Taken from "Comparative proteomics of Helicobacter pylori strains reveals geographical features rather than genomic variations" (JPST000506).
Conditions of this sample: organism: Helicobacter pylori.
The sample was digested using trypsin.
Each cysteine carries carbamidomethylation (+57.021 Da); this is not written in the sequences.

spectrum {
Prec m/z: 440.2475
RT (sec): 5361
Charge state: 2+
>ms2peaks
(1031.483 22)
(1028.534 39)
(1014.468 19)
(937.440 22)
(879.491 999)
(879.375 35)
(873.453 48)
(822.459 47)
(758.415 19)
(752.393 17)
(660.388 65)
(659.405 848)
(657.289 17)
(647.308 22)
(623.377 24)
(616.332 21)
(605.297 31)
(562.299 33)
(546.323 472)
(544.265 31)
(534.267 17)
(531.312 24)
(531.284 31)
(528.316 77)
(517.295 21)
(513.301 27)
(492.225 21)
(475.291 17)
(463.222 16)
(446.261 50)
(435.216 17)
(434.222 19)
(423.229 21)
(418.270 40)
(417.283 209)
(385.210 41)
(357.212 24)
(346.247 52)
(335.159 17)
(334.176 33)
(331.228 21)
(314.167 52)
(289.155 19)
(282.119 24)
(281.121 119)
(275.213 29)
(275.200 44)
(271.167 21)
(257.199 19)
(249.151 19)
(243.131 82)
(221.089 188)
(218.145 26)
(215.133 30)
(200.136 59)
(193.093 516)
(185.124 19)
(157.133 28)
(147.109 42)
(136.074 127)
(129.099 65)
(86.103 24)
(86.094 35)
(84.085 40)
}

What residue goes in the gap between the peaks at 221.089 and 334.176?
The separation is 113.087, consistent with leucine or isoleucine (L/I) at residue mass 113.084.

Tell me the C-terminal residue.
K, that is, lysine.

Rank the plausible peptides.
  GYLEAAKK, probability 0.99

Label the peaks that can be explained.
m/z 86.094: imm L/I
m/z 136.074: imm Y
m/z 221.089: b2
m/z 257.199: y2-H2O
m/z 275.213: y2
m/z 334.176: b3
m/z 346.247: y3
m/z 385.210: int. LEAA
m/z 417.283: y4
m/z 463.222: b4
m/z 528.316: y5-H2O
m/z 546.323: y5
m/z 605.297: b6
m/z 659.405: y6
m/z 822.459: y7
m/z 879.491: p

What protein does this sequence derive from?
Chemotaxis protein (BB468_04800, A0AB36S3E0, Helicobacter pylori), residues 140 to 147 (other genes whose proteins hold it: 30).

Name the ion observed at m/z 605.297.
It is b6 at m/z 605.297: the first 6 residues (GYLEAA), charge 1+.

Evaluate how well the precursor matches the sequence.
Calculated m/z: 440.2504; error: -6.5 ppm.